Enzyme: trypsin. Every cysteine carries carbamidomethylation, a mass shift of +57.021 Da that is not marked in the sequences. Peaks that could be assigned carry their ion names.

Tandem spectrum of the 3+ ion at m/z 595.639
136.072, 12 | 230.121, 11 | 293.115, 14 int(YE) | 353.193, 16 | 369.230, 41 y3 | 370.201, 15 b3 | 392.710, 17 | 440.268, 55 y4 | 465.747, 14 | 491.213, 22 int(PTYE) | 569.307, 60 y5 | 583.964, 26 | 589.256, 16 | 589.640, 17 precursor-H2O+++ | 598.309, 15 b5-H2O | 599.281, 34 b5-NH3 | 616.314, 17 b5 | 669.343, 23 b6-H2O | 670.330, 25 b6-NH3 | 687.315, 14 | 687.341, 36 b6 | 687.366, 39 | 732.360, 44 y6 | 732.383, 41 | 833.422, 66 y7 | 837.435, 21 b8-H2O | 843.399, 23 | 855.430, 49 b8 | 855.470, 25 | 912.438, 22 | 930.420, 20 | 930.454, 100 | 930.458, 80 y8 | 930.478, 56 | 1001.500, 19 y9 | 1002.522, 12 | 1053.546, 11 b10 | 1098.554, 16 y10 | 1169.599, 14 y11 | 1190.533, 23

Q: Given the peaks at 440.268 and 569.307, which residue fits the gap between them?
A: The two peaks differ by 129.039; this matches glutamate (E), residue mass 129.043.

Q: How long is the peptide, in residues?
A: It has 16 residues.

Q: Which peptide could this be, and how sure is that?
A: QQIVM(+15.99)APAPTYEAPPR (prob. 0.99)

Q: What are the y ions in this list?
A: y3, y4, y5, y6, y7, y8, y9, y10 and y11.

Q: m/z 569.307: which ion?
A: The signal at m/z 569.307 corresponds to y5, namely the last 5 residues (EAPPR), charge 1+.